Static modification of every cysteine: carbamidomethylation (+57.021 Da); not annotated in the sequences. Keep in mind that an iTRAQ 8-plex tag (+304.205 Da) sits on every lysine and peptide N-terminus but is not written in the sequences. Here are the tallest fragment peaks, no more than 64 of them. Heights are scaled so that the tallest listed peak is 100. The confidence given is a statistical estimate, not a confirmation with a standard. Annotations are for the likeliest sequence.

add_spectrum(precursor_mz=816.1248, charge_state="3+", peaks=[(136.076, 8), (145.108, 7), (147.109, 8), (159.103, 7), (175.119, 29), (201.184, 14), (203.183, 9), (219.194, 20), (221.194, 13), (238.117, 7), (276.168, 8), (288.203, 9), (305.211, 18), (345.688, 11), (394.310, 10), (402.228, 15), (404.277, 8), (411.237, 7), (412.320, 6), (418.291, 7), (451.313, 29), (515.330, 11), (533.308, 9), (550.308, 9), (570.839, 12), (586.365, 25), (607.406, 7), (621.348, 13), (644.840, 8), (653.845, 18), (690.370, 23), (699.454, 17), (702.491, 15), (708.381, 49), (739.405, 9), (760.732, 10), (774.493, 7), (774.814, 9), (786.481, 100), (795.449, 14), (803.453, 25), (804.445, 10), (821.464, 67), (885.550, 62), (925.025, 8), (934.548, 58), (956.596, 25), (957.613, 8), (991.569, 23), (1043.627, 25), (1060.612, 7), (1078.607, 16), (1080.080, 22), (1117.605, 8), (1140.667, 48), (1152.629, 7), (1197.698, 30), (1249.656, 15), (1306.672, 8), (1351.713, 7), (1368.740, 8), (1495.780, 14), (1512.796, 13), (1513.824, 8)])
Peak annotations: y1 at 175.119, y2 at 288.203, cleaved tag at 305.211, y4 at 515.330, b3 at 550.308, y11++ at 570.839, y5 at 586.365, b4 at 621.348, b5-H2O at 690.370, y6 at 699.454, b5 at 708.381, y7 at 786.481, b6-H2O at 803.453, y17-H2O++ at 804.445, b6 at 821.464, y8 at 885.550, b7 at 934.548, y9 at 956.596, b8 at 991.569, y10 at 1043.627, b9 at 1078.607, b10-H2O at 1117.605, y11 at 1140.667, y12 at 1197.698, b11 at 1249.656, b12 at 1306.672, y14-NH3 at 1351.713, y14 at 1368.740, y16-NH3 at 1495.780, y16 at 1512.796
Putative peptide: SSAASLLGSGNGPSAVSLANLLR, 0.99
Modifications: only the fixed ones
Chemical formula: C97[13C]7H180N31[15N]O35
Monoisotopic mass: 2445.3494 Da
Precursor mass error: +1.3 ppm
Matched intensity: 68%
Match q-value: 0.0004
Protein: Uncharacterized protein (PHATRDRAFT_bd1686, B7S450)
Taxon: Phaeodactylum tricornutum
Neutral mass: 2445.353 Da
Residues the ladder does not order: S1-A3, G10-N11, N20-L21

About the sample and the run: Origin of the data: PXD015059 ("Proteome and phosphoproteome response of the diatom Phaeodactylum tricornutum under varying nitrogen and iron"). The biological material was derived from Phaeodactylum tricornutum. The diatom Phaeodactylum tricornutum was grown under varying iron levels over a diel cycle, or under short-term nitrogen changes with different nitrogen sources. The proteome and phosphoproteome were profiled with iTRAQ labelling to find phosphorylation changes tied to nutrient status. Experimental condition: material: cells. Protease used: trypsin. Measured on LTQ Orbitrap Velos.